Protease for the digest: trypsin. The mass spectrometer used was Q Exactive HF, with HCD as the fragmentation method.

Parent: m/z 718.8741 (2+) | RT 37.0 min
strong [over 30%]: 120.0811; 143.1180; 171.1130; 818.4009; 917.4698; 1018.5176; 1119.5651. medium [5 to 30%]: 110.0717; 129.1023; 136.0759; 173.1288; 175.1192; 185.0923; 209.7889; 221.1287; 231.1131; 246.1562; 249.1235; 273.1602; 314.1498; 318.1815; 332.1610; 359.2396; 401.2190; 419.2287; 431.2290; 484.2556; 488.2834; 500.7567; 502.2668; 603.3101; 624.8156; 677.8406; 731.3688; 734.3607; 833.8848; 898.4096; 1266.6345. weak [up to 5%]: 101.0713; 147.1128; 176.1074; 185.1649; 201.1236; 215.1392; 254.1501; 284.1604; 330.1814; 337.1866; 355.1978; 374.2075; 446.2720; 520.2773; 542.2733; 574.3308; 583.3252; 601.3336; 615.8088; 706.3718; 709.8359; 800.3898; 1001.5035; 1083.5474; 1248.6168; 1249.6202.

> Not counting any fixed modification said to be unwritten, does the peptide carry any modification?
No modification to report.

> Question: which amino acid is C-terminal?
R = arginine.

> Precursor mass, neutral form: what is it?
1435.734 Da, obtained as 2 × (m/z − 1.00728).

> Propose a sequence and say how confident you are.
AVFTTVSQDEIAR [high, 99%]

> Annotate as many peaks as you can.
Q immonium: 101.0713
F immonium: 120.0811
a(2): 143.1180
b(2): 171.1130
internal TV-CO: 173.1288
y(1): 175.1192
internal TV: 201.1236
internal FT-CO: 221.1287
internal FT-H2O: 231.1131
y(2): 246.1562
internal FT: 249.1235
b(3): 318.1815
y(3): 359.2396
b(4)-H2O: 401.2190
b(4): 419.2287
y(4): 488.2834
y(9)-H2O(2+): 500.7567
b(5)-H2O: 502.2668
b(5): 520.2773
b(6)-H2O: 601.3336
y(5): 603.3101
y(11)-H2O(2+): 624.8156
b(7): 706.3718
y(6): 731.3688
y(7)-H2O: 800.3898
y(7): 818.4009
y(8): 917.4698
y(9): 1018.5176
y(10): 1119.5651
y(11)-H2O: 1248.6168
y(11)-H2O 13C: 1249.6202
y(11): 1266.6345